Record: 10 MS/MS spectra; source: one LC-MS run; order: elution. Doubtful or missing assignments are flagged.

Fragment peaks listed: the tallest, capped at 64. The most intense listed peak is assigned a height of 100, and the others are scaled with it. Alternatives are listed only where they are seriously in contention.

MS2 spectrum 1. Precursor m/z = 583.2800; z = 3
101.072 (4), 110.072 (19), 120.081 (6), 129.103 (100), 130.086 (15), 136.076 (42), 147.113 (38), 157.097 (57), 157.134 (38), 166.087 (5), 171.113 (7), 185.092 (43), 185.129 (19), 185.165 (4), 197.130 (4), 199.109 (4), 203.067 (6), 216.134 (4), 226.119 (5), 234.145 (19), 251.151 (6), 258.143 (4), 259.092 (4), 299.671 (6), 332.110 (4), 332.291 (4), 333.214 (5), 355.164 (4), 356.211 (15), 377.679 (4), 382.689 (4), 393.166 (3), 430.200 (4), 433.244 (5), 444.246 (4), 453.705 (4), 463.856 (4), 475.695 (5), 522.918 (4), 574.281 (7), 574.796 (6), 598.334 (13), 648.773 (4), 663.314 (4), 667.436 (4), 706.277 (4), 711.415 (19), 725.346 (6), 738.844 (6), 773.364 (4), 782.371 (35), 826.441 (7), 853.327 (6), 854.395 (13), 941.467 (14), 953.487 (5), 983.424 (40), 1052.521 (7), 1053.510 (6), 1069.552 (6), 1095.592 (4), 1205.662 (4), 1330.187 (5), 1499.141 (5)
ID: SPSDEYKDN[+0.9840]LHQVSK
Confidence: firm
Runners-up: none in contention
Chemical formula: C74H114N20O29 | Matched intensity: 64% | Cleavages seen: 10 of 14 | Residues the ladder does not order: S1-P2, D4-Y6, H11-Q12
Matched peaks:
  147.113 y1+
  234.145 y2+
  333.214 y3+
  598.334 y5+
  299.671 y5++
  711.415 y6+
  356.211 y6++
  826.441 y7+
  941.467 y8+
  1069.552 y9+
  738.844 y12++
  782.371 y13++
  185.092 b2+
  129.103 y1-H2O+
  130.086 y1-NH3+
  216.134 y2-H2O+
  444.246 y4-NH3+
  773.364 y13-H2O++
  157.097 a2+
  203.067 internal SD
  251.151 internal LH
  332.110 internal SDE
  101.072 immonium Q
  110.072 immonium H
  136.076 immonium Y

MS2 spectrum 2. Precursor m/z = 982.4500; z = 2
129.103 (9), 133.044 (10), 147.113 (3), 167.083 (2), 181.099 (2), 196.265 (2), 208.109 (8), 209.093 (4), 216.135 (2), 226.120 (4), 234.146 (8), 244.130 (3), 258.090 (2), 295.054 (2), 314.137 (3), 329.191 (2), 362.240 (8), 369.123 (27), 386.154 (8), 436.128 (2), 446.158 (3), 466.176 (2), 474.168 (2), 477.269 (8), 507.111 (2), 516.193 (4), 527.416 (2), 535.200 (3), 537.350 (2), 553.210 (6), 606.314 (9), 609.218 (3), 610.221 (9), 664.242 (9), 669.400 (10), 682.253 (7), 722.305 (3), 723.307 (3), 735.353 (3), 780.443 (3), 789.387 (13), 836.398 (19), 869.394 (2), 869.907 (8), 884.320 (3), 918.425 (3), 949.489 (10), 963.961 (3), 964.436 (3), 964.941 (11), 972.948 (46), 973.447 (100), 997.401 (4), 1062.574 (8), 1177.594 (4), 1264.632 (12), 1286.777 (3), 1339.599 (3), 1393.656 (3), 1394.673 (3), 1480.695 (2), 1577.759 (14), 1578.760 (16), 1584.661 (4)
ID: QPC[+57.0215]PSESDIITEEDKSK selected as M+1
Confidence: good
Runners-up: none in contention
Chemical formula: C80H131N21O34S | Matched intensity: 80% | Cleavages seen: 15 of 16 | Residues the ladder does not order: Q1-P2
Matched peaks:
  147.113 y1+
  234.146 y2+
  362.240 y3+
  477.269 y4+
  606.314 y5+
  735.353 y6+
  836.398 y7+
  949.489 y8+
  1062.574 y9+
  1177.594 y10+
  1264.632 y11+
  1393.656 y12+
  1480.695 y13+
  1577.759 y14+
  789.387 y14++
  869.394 y15++
  226.120 b2+
  386.154 b3+
  129.103 y1-H2O+
  216.135 y2-H2O+
  208.109 b2-H2O+
  209.093 b2-NH3+
  369.123 b3-NH3+
  466.176 b4-NH3+
  553.210 b5-NH3+
  682.253 b6-NH3+
  884.320 b8-NH3+
  997.401 b9-NH3+
  1339.599 b12-H2O+
  1584.661 b14-NH3+
  972.948 prec-H2O++
  973.447 prec-NH3++
  244.130 internal DK
  258.090 internal PC[+57.0215]
  314.137 internal PSE
  474.168 internal C[+57.0215]PSE
  516.193 internal PSESD
  133.044 immonium C(cam)
  1578.760 y14+ isotope

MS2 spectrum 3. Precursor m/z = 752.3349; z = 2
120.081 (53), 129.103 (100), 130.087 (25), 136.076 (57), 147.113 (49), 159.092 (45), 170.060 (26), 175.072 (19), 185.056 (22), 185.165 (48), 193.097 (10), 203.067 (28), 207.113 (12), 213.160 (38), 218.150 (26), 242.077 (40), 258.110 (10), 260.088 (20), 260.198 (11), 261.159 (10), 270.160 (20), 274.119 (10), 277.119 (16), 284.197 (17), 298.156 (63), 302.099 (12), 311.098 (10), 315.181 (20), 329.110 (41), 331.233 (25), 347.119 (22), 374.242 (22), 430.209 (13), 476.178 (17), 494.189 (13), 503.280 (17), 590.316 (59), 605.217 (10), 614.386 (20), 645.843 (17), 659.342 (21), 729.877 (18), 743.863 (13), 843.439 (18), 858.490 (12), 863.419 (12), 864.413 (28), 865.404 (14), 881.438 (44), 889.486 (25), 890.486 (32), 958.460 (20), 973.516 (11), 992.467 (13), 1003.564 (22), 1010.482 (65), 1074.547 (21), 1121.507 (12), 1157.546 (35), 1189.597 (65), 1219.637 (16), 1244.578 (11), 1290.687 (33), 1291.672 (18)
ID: DSGSFEQYSENIK
Confidence: firm
Runners-up: none in contention
Chemical formula: C64H94N16O26 | Matched intensity: 51% | Cleavages seen: 10 of 12 | Residues the ladder does not order: D1-S2, Q7-Y8
Matched peaks:
  147.113 y1+
  260.198 y2+
  374.242 y3+
  503.280 y4+
  590.316 y5+
  881.438 y7+
  1010.482 y8+
  1157.546 y9+
  1244.578 y10+
  203.067 b2+
  260.088 b3+
  347.119 b4+
  494.189 b5+
  129.103 y1-H2O+
  130.087 y1-NH3+
  863.419 y7-H2O+
  864.413 y7-NH3+
  992.467 y8-H2O+
  185.056 b2-H2O+
  242.077 b3-H2O+
  329.110 b4-H2O+
  476.178 b5-H2O+
  605.217 b6-H2O+
  175.072 a2+
  258.110 internal EQ
  277.119 internal FE
  120.081 immonium F
  136.076 immonium Y

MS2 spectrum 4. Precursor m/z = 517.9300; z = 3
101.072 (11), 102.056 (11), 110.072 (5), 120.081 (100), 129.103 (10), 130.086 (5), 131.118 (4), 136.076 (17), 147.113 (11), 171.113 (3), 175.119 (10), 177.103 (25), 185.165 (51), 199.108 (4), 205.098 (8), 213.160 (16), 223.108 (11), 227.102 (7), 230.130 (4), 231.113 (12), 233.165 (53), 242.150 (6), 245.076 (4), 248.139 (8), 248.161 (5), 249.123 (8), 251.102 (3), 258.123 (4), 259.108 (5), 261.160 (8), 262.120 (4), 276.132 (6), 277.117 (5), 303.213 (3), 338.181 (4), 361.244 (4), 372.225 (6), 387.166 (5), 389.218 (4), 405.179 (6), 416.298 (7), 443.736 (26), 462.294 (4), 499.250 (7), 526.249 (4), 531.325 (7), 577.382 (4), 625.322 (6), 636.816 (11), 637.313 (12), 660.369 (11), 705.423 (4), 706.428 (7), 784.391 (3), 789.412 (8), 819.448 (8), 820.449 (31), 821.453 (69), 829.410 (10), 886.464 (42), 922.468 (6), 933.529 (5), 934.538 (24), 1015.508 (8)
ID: FIQFEPEEDIKR selected as M+1
Confidence: tentative
Runners-up: FIQ[+0.9840]FEPEEDIKR [tentative]
Matched peaks, assuming the first:
  175.119 y1+
  303.213 y2+
  416.298 y3+
  531.325 y4+
  660.369 y5+
  789.412 y6+
  886.464 y7+
  443.736 y7++
  1015.508 y8+
  261.160 b2+
  389.218 b3+
  499.250 y8-H2O++
  636.816 y10-H2O++
  637.313 y10-NH3++
  233.165 a2+
  387.166 internal QFE-H2O
  405.179 internal QFE
  101.072 immonium Q
  102.056 immonium E
  120.081 immonium F

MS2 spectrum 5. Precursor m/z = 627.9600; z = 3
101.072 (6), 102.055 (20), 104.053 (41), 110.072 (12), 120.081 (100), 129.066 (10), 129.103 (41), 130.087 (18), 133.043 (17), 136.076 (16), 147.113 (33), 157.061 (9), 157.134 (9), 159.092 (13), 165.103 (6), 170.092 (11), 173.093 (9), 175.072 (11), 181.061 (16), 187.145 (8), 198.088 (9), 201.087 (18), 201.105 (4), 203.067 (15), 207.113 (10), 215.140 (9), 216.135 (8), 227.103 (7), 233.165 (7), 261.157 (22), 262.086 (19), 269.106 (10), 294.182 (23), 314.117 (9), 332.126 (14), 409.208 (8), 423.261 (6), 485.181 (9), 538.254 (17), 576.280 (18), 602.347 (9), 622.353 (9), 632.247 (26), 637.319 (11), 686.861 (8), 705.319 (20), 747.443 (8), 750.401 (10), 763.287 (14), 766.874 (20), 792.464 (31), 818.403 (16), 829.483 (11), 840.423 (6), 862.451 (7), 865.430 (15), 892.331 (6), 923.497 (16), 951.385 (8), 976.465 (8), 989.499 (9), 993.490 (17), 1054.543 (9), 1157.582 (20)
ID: N[+0.9840]SFC[+57.0215]SKPEILEWENK
Confidence: firm
Runners-up: none in contention
Chemical formula: C83H124N20O28S | Matched intensity: 44% | Cleavages seen: 10 of 14 | Residues the ladder does not order: N1-S2, S5-K6, P7-E8, W12-E13
Matched peaks:
  147.113 y1+
  261.157 y2+
  576.280 y4+
  705.319 y5+
  818.403 y6+
  1157.582 y9+
  686.861 y11++
  766.874 y12++
  840.423 y13++
  203.067 b2+
  951.385 b8+
  129.103 y1-H2O+
  130.087 y1-NH3+
  332.126 b3-H2O+
  175.072 a2+
  102.055 immonium E
  120.081 immonium F
  133.043 immonium C(cam)
  159.092 immonium W
Probably mixed in: EAMMGLAQIYK/2 at m/z 627.82, with b2+ 201.087, y3+ 423.261, y5+ 622.353, y7+ 792.464, y8+ 923.497, y9+ 1054.543

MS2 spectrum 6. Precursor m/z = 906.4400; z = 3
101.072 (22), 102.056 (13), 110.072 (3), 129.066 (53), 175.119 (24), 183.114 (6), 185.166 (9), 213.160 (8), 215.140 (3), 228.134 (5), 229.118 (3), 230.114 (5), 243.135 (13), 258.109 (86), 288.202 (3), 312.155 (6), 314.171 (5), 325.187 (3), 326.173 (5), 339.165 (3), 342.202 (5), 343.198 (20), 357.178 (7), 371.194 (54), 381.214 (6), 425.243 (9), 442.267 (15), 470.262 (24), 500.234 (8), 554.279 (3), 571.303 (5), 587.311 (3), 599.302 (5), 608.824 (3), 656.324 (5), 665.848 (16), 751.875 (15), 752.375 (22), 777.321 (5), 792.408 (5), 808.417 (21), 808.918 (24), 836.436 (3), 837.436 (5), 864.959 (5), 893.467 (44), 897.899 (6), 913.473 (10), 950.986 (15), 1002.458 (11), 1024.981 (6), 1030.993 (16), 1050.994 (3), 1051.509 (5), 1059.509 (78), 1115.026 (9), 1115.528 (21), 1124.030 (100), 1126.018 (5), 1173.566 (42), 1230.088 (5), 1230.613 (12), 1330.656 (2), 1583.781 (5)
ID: GAELVEGC[+57.0215]DGILGDNFRPTQPLSDR selected as M+1
Confidence: good
Runners-up: none in contention
Chemical formula: C114H182N34O41S | Matched intensity: 85% | Cleavages seen: 16 of 24 | Residues the ladder does not order: G1-A2, G13-D14, F16-R17, P18-Q20, P21-D24
Matched peaks:
  175.119 y1+
  587.311 y5+
  913.473 y8+
  608.824 y10++
  665.848 y11++
  751.875 y13++
  808.417 y14++
  864.959 y15++
  893.467 y16++
  950.986 y17++
  1030.993 y18++
  1059.509 y19++
  1124.030 y20++
  1173.566 y21++
  129.066 b2+
  258.109 b3+
  371.194 b4+
  470.262 b5+
  599.302 b6+
  656.324 b7+
  1050.994 y19-NH3++
  1115.026 y20-H2O++
  1115.528 y20-NH3++
  101.072 a2+
  230.114 a3+
  343.198 a4+
  442.267 a5+
  185.166 internal LV-CO
  213.160 internal LV
  215.140 internal EL-CO
  229.118 internal VE
  243.135 internal EL
  314.171 internal AEL
  342.202 internal ELV
  102.056 immonium E
  752.375 y13++ isotope
  808.918 y14++ isotope

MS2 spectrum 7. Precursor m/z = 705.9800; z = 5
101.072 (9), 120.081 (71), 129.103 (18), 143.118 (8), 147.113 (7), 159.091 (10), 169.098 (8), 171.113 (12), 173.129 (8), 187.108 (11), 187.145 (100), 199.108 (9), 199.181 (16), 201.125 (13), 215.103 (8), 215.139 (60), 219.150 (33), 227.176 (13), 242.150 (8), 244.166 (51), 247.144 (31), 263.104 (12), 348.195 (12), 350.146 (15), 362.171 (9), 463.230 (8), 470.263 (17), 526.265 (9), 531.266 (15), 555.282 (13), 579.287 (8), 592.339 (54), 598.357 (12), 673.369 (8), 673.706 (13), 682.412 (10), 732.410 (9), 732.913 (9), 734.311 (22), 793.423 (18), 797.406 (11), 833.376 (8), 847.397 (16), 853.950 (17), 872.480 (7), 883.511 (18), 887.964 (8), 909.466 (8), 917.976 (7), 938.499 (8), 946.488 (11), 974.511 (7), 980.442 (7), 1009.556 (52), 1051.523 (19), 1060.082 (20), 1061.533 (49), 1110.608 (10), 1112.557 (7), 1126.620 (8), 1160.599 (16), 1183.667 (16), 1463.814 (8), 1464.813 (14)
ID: TLLPHDPTADVFVTPAEEKPIEIQWVKPEPK selected as M+1
Confidence: good
Runners-up: none in contention
Chemical formula: C164H254N38O48 | Matched intensity: 73% | Cleavages seen: 13 of 30 | Residues the ladder does not order: T1-L2, L3-A9, F12-V13, P15-K19, P20-Q24, W25-V26
Matched peaks:
  147.113 y1+
  244.166 y2+
  187.108 y3++
  470.263 y4+
  598.357 y5+
  883.511 y7+
  1463.814 y12+
  732.410 y12++
  1009.556 y17++
  673.369 y17+++
  1060.082 y18++
  215.139 b2+
  946.488 b9+
  1061.533 b10+
  531.266 b10++
  1160.599 b11+
  129.103 y1-H2O+
  187.145 a2+
  169.098 internal PA
  171.113 internal PT-CO
  173.129 internal VT-CO
  199.108 internal PT
  199.181 internal LL-CO
  201.125 internal VT
  215.103 internal DV
  219.150 internal VF-CO
  227.176 internal LL
  242.150 internal IQ
  247.144 internal VF
  348.195 internal FVT
  350.146 internal PHD
  362.171 internal DVF
  463.230 internal LPHD
  555.282 internal PAEEK
  101.072 immonium Q
  120.081 immonium F
  159.091 immonium W
  673.706 y17+++ isotope
  732.913 y12++ isotope
  1464.813 y12+ isotope

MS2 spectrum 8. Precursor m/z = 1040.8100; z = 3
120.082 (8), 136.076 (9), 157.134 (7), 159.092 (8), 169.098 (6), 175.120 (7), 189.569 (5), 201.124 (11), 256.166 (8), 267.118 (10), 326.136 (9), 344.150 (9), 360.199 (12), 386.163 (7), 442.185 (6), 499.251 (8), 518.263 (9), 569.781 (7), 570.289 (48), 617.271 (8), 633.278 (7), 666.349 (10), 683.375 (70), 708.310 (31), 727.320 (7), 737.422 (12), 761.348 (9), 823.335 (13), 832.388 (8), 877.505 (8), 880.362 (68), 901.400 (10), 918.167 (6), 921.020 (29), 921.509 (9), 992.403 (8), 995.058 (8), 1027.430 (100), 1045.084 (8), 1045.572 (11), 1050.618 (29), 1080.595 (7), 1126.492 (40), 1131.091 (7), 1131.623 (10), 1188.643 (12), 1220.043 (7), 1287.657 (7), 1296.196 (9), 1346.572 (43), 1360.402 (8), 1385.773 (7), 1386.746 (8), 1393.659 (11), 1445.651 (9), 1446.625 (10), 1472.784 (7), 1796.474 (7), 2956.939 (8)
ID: ALADAQIPYSAVDQ[+0.9840]AC[+57.0215]VGYVFGDSTC[+57.0215]GQR
Confidence: tentative
Runners-up: ALADAQIPYSAVDQAC[+57.0215]VGYVFGDSTC[+57.0215]GQR selected as M+1 [tentative]
Matched peaks, assuming the first:
  175.120 y1+
  360.199 y3+
  708.310 y6+
  823.335 y7+
  880.362 y8+
  1027.430 y9+
  1126.492 y10+
  1346.572 y12+
  1445.651 y13+
  256.166 b3+
  570.289 b6+
  683.375 b7+
  666.349 b7-NH3+
  157.134 a2+
  518.263 internal PYSAV
  120.082 immonium F
  136.076 immonium Y

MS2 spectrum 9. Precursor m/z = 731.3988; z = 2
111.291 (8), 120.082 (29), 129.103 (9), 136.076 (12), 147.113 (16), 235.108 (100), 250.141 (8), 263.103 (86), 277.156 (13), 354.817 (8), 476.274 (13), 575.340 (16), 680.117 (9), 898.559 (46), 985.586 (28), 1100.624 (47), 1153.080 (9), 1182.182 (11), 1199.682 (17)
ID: N[+0.9840]FVDSPIIVDITK
Confidence: firm
Runners-up: none in contention
Chemical formula: C67H108N14O22 | Matched intensity: 84% | Cleavages seen: 7 of 12 | Residues the ladder does not order: N1-F2, P6-I8, D10-T12
Matched peaks:
  147.113 y1+
  476.274 y4+
  575.340 y5+
  898.559 y8+
  985.586 y9+
  1100.624 y10+
  1199.682 y11+
  263.103 b2+
  129.103 y1-H2O+
  235.108 a2+
  120.082 immonium F

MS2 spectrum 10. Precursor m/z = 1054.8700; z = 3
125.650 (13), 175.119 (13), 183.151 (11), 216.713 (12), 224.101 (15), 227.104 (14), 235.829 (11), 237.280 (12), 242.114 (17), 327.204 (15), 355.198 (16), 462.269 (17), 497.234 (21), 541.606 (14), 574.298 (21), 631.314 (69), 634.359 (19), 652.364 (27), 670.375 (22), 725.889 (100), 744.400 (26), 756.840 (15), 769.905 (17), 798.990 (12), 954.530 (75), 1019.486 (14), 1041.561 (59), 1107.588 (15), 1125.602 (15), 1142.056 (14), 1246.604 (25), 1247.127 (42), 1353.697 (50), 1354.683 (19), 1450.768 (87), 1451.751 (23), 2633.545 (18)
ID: ATSLPSIPNPFPELC[+57.0215]SPPSQSPILGGPSSAR selected as M+1
Confidence: good
Runners-up: none in contention
Chemical formula: C139H221N37O45S | Matched intensity: 71% | Cleavages seen: 11 of 30 | Residues the ladder does not order: A1-S3, L4-I7, P8-F11, P12-S16, P18-Q20, P22-I23, G26-A30
Matched peaks:
  175.119 y1+
  574.298 y6+
  631.314 y7+
  744.400 y8+
  954.530 y10+
  1041.561 y11+
  1353.697 y14+
  1450.768 y15+
  725.889 y15++
  1246.604 y24++
  1451.751 y28++
  670.375 b7+
  1125.602 b11+
  242.114 b3-H2O+
  355.198 b4-H2O+
  652.364 b7-H2O+
  1107.588 b11-H2O+
  227.104 internal PE
  497.234 internal PPSQS

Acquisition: The sample was prepared from Homo sapiens. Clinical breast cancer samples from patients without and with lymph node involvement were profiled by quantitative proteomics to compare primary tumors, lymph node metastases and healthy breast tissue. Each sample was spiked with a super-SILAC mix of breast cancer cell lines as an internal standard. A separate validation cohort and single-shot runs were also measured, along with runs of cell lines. The sample: material: cell line. The digesting enzyme was trypsin. Fragmentation by HCD.